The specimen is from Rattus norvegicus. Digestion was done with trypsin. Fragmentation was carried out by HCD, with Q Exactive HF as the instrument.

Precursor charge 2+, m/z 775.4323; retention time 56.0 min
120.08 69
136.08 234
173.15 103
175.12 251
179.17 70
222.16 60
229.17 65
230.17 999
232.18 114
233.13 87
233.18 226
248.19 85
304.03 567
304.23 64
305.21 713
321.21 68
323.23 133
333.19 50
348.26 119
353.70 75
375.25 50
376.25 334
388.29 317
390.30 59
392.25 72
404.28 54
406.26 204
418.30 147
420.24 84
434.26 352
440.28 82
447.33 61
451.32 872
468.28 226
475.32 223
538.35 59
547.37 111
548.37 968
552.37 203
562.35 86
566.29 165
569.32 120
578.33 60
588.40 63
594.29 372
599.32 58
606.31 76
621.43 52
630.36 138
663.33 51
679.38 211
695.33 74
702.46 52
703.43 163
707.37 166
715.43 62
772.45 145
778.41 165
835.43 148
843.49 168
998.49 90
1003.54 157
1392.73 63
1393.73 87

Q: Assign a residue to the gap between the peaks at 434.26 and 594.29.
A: Gap 160.03: cysteine (C) with carbamidomethylation, residue mass 160.03.

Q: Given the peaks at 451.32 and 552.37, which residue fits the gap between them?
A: For a gap of 101.05, the match is threonine (T), with residue mass 101.05.

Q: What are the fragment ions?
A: y1 (451.32), y2 (552.37), y3 (715.43), y4 (772.45), y5 (843.49), b1 (434.26), b2 (594.29), b3 (707.37), b4 (778.41), b5 (835.43), b6 (998.49), a1 (406.26), a2 (566.29), a3 (679.38), immonium Y (136.08), cleaved tag (305.21)

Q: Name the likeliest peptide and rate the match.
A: [TMTpro]-EC[Carbamidomethyl]IAGYTK[TMTpro]
Confidence: very strong

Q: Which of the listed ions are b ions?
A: b1, b2, b3, b4, b5 and b6.

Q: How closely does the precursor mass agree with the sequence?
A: The theoretical m/z is 775.4306, which gives an error of +2.2 ppm.